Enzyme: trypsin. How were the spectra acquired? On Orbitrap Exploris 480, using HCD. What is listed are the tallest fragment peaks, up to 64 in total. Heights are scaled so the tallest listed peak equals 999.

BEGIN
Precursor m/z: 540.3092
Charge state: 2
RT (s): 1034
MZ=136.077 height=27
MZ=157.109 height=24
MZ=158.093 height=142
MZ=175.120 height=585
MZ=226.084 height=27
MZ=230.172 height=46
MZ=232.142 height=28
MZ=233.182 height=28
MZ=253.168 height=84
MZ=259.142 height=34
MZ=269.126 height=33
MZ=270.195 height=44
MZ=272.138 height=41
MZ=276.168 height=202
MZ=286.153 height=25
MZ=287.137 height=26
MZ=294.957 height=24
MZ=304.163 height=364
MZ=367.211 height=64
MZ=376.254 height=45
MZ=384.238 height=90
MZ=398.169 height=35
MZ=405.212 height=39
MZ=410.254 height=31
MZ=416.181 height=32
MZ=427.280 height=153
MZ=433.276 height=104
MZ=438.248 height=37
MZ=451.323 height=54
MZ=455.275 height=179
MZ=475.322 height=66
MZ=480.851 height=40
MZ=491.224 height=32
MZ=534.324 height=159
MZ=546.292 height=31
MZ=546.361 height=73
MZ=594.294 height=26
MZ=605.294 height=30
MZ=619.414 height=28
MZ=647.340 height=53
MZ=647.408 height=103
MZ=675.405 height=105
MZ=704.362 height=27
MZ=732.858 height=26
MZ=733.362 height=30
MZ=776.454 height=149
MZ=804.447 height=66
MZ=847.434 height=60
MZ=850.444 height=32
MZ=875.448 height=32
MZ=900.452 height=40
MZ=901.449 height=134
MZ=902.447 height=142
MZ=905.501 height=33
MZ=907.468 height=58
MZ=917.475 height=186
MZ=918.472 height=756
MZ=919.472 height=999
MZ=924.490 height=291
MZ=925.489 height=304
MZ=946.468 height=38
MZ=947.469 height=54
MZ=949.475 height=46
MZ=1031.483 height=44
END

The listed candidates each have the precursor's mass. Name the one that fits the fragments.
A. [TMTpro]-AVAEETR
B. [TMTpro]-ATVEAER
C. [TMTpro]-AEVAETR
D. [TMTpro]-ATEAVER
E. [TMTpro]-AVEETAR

[TMTpro]-AVAEETR, choice A. A count of matched b and y ions gives 11 for A, 6 for B, 8 for C, 6 for D and 6 for E.

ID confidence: very high, 98%
Peak assignments: y(1)-H2O at 157.109 | y(1)-NH3 at 158.093 | y(1) at 175.120 | y(2)-NH3 at 259.142 | y(2) at 276.168 | b(1) at 376.254 | y(3) at 405.212 | b(2) at 475.322 | b(3) at 546.361 | y(5) at 605.294 | a(4) at 647.408 | b(4) at 675.405 | y(6) at 704.362 | a(5) at 776.454 | b(5) at 804.447 | b(6) at 905.501